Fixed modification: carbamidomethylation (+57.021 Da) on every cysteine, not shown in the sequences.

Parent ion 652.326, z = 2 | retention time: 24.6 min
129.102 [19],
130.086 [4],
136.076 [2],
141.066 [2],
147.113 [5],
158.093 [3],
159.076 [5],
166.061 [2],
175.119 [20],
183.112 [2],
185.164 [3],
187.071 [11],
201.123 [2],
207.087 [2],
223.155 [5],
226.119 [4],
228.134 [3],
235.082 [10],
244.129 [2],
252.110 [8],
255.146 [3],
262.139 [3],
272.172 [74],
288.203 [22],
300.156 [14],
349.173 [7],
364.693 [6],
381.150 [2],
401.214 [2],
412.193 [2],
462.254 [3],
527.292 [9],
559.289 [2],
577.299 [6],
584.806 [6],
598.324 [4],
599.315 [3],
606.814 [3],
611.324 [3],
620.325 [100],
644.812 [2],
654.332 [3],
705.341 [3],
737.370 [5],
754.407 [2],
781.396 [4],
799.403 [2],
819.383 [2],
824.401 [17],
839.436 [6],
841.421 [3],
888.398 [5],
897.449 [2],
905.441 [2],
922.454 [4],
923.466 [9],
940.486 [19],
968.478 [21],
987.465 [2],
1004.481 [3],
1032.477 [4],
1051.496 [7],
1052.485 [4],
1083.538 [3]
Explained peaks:
620.325 p-CH4SO²⁺
272.172 y2
968.478 b9-CH4SO
175.119 y1
300.156 b3
187.071 b2
527.292 y9-CH4SO²⁺
839.436 b8-CH4SO
888.398 y7-NH3
159.076 a2
1032.477 b9
255.146 y2-NH3
158.093 y1-NH3
1004.481 a9
654.332 y5-NH3
987.465 y8-NH3
401.214 y3
559.289 y9²⁺
Proposed sequence: GEIVSM(+15.99)NREPR
Probability: 0.99
Modified residues: oxidation on M6 | Formula: C52H90N18O19S | Share of listed intensity explained: 55% | Bond coverage: 5 of 10 | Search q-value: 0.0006 | Measured neutral mass: 1302.637 Da

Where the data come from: The proteins were cleaved with trypsin. Measured on Q Exactive (HCD).